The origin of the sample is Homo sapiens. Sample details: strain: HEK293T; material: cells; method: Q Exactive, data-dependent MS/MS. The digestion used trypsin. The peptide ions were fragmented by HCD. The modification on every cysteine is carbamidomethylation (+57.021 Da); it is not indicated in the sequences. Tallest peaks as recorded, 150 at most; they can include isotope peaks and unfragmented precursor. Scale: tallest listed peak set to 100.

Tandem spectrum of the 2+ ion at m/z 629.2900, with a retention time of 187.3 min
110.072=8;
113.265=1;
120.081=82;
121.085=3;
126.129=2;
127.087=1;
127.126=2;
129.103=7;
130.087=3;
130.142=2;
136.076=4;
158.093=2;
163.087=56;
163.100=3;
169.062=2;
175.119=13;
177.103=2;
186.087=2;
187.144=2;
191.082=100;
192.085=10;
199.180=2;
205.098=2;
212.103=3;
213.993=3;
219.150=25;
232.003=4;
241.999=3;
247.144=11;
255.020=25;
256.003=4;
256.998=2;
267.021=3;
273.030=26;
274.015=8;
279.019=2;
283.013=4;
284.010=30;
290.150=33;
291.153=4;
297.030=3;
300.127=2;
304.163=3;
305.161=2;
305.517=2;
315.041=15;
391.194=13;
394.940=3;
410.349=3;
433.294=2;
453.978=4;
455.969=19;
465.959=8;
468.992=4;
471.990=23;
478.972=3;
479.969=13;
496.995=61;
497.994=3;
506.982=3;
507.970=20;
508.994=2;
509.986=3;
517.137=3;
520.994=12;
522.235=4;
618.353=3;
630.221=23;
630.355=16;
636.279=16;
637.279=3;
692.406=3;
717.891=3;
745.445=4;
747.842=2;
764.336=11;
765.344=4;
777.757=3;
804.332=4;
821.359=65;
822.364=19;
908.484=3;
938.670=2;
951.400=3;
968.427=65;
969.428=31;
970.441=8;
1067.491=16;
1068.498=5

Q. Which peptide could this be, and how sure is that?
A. [Carbamyl]-FVFGQNMSER, very high, 99%

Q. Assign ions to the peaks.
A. F immonium (120.081); F immonium 13C (121.085); y_1-NH3 (158.093); a_1 (163.087); y_1 (175.119); internal FG-CO (177.103); internal GQ (186.087); b_1 (191.082); b_1 13C (192.085); internal FG (205.098); internal VF-CO (219.150); internal VF (247.144); b_2 (290.150); b_2 13C (291.153); y_2 (304.163); y_3 (391.194); y_4 (522.235); y_5 (636.279); y_5 13C (637.279); y_6 (764.336); y_6 13C (765.344); y_7-NH3 (804.332); y_7 (821.359); y_7 13C (822.364); y_8-NH3 (951.400); y_8 (968.427); y_8 13C (969.428); y_9 (1067.491); y_9 13C (1068.498)

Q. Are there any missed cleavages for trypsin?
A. The peptide contains none.

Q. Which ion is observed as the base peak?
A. For m/z 191.082, the assignment is b_1: the first residue (F), charge 1+.